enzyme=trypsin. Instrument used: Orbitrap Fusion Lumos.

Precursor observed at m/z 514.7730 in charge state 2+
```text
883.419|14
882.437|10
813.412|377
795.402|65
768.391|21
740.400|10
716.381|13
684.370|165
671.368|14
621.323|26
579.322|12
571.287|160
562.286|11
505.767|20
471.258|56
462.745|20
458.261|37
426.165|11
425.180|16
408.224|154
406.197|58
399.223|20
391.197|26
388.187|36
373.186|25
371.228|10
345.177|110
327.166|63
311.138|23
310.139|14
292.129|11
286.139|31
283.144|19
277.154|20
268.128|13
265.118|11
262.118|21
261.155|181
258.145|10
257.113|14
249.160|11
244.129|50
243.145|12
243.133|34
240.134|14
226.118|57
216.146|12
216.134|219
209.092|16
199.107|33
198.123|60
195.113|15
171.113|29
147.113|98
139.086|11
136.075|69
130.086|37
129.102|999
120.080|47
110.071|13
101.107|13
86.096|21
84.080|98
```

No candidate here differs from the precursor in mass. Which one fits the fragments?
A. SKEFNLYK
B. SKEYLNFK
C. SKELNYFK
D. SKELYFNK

D fits best.

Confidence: confident, 99%
Marked peaks:
- 147.113: y1
- 261.155: y2
- 408.224: y3
- 571.287: y4
- 684.370: y5
- 813.412: y6
- 471.258: y7^2+
- 216.134: b2
- 345.177: b3
- 458.261: b4
- 621.323: b5
- 768.391: b6
- 882.437: b7
- 129.102: y1-18
- 130.086: y1-17
- 243.145: y2-18
- 244.129: y2-17
- 391.197: y3-17
- 795.402: y6-18
- 462.745: y7-17^2+
- 198.123: b2-18
- 199.107: b2-17
- 327.166: b3-18
- 740.400: a6
- 505.767: parent-18^2+
- 240.134: KE-18 internal
- 243.133: EL internal
- 249.160: LY-28 internal
- 258.145: KE internal
- 262.118: FN internal
- 277.154: LY internal
- 283.144: YF-28 internal
- 311.138: YF internal
- 371.228: KEL internal
- 388.187: ELY-18 internal
- 406.197: ELY internal
- 425.180: YFN internal
- 84.080: K-17 immonium
- 86.096: L/I immonium
- 101.107: K immonium
- 120.080: F immonium
- 136.075: Y immonium